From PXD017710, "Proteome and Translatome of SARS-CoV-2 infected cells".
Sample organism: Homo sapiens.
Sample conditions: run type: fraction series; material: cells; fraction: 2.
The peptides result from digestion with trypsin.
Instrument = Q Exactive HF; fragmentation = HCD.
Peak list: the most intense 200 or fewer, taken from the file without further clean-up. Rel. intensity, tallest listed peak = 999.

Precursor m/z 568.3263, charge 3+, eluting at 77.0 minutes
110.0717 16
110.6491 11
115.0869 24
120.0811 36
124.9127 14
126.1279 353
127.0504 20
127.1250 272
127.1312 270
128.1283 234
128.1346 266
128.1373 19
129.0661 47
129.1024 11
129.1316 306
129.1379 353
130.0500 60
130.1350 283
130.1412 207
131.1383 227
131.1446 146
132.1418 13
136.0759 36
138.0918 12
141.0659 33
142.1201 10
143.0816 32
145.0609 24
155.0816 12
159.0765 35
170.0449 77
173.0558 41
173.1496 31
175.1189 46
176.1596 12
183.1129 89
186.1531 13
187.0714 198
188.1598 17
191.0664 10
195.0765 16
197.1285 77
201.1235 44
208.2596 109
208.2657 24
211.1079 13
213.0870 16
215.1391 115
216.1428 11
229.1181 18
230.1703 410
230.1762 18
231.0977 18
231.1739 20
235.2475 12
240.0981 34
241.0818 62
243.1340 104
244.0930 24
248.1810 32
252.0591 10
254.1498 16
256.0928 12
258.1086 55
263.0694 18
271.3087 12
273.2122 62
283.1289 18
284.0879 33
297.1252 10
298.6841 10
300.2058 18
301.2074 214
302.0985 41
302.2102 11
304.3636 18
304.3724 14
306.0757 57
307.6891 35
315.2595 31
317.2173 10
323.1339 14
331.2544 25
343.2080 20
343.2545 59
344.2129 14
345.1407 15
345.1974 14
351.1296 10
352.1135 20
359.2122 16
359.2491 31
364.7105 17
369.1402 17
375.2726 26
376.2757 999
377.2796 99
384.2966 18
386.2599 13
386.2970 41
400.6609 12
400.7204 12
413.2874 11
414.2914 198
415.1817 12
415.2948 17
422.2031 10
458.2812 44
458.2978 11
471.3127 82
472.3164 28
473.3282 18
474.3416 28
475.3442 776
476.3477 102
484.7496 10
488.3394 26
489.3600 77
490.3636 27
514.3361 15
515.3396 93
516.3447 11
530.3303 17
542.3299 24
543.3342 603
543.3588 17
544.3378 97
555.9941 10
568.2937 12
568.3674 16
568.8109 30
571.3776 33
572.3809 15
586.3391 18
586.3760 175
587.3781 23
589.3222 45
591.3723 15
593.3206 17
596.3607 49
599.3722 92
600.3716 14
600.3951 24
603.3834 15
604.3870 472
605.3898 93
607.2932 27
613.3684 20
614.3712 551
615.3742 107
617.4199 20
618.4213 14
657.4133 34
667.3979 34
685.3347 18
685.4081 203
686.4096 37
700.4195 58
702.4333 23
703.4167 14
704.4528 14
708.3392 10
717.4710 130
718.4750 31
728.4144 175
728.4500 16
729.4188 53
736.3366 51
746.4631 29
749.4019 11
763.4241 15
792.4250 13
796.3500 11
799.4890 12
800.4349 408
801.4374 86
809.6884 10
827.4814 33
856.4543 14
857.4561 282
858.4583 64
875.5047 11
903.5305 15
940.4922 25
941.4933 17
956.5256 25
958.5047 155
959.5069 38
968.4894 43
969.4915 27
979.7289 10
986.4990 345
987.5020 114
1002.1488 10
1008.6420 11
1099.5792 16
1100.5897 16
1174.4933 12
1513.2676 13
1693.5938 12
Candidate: (+229.16)-QLQEEELEVK(+229.16) [more likely than not]
Neutral mass: 1701.957 Da
Ions assigned: y1 at 376.28; y2 at 475.34; y3 at 604.39; y4 at 717.47; b2 at 471.31; b3 at 599.37; b4 at 728.41; b5 at 857.46; b6 at 986.50; b7 at 1099.58; y1-NH3 at 359.25; y3-H2O at 586.38; b6-H2O at 968.49; a3 at 571.38; a4 at 700.42; a6 at 958.50; cleaved tag at 230.17; tag reporter at 126.13; tag reporter at 127.13; tag reporter at 127.13; tag reporter at 128.13; tag reporter at 128.13; tag reporter at 128.14; tag reporter at 129.13; tag reporter at 129.14; tag reporter at 130.14; tag reporter at 130.14; tag reporter at 131.14; tag reporter at 131.14; tag reporter iso1 at 132.14; cleaved tag iso1 at 231.17; y1 iso1 at 377.28; b2 iso1 at 472.32; y2 iso1 at 476.35; a3 iso1 at 572.38; y3-H2O iso1 at 587.38; b3 iso1 at 600.37; y3 iso1 at 605.39; y4 iso1 at 718.48; b4 iso1 at 729.42; b5 iso1 at 858.46; a6 iso1 at 959.51; b6-H2O iso1 at 969.49; b6 iso1 at 987.50; b7 iso1 at 1100.59